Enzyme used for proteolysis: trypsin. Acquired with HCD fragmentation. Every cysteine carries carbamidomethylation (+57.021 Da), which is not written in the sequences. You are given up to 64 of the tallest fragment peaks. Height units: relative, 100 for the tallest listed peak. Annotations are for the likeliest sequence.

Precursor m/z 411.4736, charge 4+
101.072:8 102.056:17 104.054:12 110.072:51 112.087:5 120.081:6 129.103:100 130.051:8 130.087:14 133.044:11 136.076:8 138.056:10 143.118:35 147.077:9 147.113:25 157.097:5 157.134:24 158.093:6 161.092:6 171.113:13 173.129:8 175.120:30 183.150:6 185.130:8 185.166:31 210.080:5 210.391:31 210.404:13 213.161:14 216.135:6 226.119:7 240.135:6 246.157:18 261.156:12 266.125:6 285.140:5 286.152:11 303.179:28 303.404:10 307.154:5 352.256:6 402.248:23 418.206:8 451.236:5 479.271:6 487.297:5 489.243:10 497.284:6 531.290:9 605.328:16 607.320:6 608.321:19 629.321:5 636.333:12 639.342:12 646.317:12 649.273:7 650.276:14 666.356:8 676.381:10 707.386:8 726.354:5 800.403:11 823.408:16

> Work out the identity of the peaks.
  110.07 Imm-H
  129.10 y1-H2O
  130.09 y1-NH3
  143.12 a2
  147.11 y1
  171.11 b2
  240.14 b3-H2O
  261.16 y2
  479.27 y4-H2O
  497.28 y4
  629.32 y11++
  726.35 y6
  823.41 y7

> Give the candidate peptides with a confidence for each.
LGSKTPVHPNDHVNK - very strong

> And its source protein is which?
fumarate hydratase (Fum1, Q8SXM1), residues 154 to 168.

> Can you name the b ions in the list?
b2.